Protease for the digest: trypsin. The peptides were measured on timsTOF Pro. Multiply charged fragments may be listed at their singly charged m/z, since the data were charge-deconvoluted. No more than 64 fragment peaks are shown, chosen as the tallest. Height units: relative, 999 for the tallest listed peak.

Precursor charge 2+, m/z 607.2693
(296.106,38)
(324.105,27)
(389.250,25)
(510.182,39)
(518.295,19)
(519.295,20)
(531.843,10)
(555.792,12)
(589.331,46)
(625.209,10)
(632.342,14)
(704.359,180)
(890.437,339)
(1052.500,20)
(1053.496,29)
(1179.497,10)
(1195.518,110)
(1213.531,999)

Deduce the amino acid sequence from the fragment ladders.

The precursor's neutral mass is 1212.524 Da, given m/z 607.2693 and charge 2+.

y series, read from the C-terminus, beginning at water plus a proton (19.018):
y? 389.250: +370.232 = a gap (residues unknown)
y? 518.295: +129.045 = E
y? 589.331: +71.036 = A
y? 704.359: +115.028 = D
y? 890.437: +186.078 = W
y? 1053.496: +163.059 = Y
The last y ion falls 160.04 short of MH+, which corresponds to C(+57.02)

For the b series, read from the N-terminus and start from a proton (1.007):
b2 324.105: +323.098 = a gap (could be C(+57.02) + Y, in either order)
b3 510.182: +186.077 = W
b4 625.209: +115.027 = D

Partial sequence: C[+57.0215]YWDAE[370.232].

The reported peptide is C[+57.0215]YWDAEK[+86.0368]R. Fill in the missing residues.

370.232 = K[+86.0368]R (calculated 370.233)
Its calculated mass is 1212.523 Da, and the precursor gives 1212.524.

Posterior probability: 90%
Labelled peaks: 389.250 [y2 +K[+86.0368]R], 518.295 [y3 +E], 589.331 [y4 +A], 704.359 [y5 +D], 890.437 [y6 +W], 1053.496 [y7 +Y], 324.105 [b2 +C[+57.0215]Y], 510.182 [b3 +W], 625.209 [b4 +D], 296.106 [a2], 1213.531 [precursor]